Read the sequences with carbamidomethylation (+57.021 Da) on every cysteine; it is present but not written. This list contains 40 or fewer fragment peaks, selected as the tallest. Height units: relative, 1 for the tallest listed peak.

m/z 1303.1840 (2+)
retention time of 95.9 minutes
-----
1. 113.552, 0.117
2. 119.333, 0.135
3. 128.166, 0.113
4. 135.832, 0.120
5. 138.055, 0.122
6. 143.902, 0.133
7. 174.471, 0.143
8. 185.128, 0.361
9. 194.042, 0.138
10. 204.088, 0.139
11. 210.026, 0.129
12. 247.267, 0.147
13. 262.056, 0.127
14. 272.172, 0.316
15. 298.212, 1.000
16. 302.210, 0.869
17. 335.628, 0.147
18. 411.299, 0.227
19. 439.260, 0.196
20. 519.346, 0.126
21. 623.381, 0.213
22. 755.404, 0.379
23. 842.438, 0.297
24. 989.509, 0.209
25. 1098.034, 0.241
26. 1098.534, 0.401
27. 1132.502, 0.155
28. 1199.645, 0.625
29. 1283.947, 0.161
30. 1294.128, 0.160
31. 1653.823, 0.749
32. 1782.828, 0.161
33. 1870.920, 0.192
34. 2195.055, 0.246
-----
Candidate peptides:
* AILLPDLSEPNNEPLFSPASEVPR [0.90]
Theoretical neutral mass: 2604.3435 Da | Explained intensity: 59% | Backbone bonds with an ion: 10 of 23 | Taxon: Homo sapiens | Neutral mass: 2604.353 Da | Order taken from the database: A1-I2, P5-D6, L7-E9, P10-E13, P14-L15, P18-V22, P23-R24
Interpreted peaks: 272.17 is y2, 755.40 is y7, 842.44 is y8, 989.51 is y9, 1199.65 is y11, 1653.82 is y15, 2195.06 is y20, 1098.03 is y20²⁺, 185.13 is b2, 298.21 is b3, 411.30 is b4, 623.38 is b6, 1098.53 is y20²⁺ M+1

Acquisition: Sample source (organism): Homo sapiens. Sample details: strain: NB4; material: cells; extract: neutravidin pulldown of biotinylated proteins; method: BioID, label-free DDA, Q Exactive HF-X. The enzyme used for digestion was trypsin. Fragmentation: HCD.